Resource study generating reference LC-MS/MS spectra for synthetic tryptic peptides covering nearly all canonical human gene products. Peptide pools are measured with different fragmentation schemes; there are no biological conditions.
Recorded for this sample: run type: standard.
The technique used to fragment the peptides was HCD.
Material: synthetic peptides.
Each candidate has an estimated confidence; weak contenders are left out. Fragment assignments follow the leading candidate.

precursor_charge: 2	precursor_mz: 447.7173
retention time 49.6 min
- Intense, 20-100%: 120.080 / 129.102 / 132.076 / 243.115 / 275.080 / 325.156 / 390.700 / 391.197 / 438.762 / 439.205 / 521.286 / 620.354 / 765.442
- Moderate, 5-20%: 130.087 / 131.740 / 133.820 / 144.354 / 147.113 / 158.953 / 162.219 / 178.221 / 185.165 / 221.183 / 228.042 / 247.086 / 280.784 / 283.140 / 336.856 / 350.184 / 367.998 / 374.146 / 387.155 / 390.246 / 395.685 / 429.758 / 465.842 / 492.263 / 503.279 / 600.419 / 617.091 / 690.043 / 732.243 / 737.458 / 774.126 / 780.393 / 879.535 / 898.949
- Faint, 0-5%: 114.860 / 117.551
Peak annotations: 147.113 is y1 +K, 390.246 is y3 +SR, 521.286 is y4 +M, 620.354 is y5 +V, 390.700 is y6++ +C[Carbamidomethyl], 275.080 is b2 +NC[Carbamidomethyl], 374.146 is b3 +V, 129.102 is y1-H2O, 130.087 is y1-NH3, 503.279 is y4-H2O, 247.086 is a2, 439.205 is precursor-NH3++
Peptide matches:
- NC[Carbamidomethyl]VMSRK: 98%
Mass error: -1.2 ppm; Backbone bonds with an ion: 5 of 6; Order taken from the database: S5-R6